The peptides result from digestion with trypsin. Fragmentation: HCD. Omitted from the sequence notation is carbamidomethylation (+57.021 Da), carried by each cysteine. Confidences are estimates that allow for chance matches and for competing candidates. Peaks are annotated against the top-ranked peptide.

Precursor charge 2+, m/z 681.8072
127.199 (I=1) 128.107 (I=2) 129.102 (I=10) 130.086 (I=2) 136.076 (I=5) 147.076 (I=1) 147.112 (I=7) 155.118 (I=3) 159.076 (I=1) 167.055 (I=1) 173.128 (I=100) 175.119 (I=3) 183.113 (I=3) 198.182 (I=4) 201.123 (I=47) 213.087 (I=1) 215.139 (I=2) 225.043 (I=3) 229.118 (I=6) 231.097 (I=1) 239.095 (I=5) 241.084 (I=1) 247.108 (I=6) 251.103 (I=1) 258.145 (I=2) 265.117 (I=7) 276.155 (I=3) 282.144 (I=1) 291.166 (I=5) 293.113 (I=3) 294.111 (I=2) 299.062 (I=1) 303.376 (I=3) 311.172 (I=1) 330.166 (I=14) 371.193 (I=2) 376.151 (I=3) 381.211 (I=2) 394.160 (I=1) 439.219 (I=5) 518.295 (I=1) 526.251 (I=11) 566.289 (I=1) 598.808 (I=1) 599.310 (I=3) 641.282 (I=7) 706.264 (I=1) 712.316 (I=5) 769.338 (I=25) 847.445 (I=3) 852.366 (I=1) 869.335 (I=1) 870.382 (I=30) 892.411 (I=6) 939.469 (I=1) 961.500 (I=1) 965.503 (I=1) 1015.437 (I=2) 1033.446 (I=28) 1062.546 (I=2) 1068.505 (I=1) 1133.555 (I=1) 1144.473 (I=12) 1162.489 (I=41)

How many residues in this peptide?
Its length is 12 residues.

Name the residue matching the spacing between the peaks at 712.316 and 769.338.
The gap is 57.022, which matches glycine (G), residue mass 57.021.

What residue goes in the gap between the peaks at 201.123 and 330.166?
Gap: 129.043 | Match: glutamate (E) | Residue mass: 129.043

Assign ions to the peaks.
ion	m/z
y1+	147.112
y2+	276.155
y3+	439.219
y4+	526.251
y5+	641.282
y6+	712.316
y7+	769.338
y8+	870.382
y9+	1033.446
y10+	1162.489
b2+	201.123
b3+	330.166
y1-H2O+	129.102
y1-NH3+	130.086
y2-H2O+	258.145
y8-H2O+	852.366
y9-H2O+	1015.437
y10-H2O+	1144.473
b2-H2O+	183.113
a2+	173.128
int(TG)	159.076
int(YT-H2O)	247.108
int(SY)	251.103
int(YT)	265.117
int(EY)	293.113
int(EYT-H2O)	376.151
int(EYT)	394.160
imm. Y	136.076

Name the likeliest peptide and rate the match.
{"TVEYTGADSYEK": 0.99}
Probably mixed in: EVATNSELVQSGK, charge 2, m/z 681.35; its peaks: b2+ 229.118, y3+ 291.166, y5+ 518.295, y8+ 847.445, y9+ 961.500, y10+ 1062.546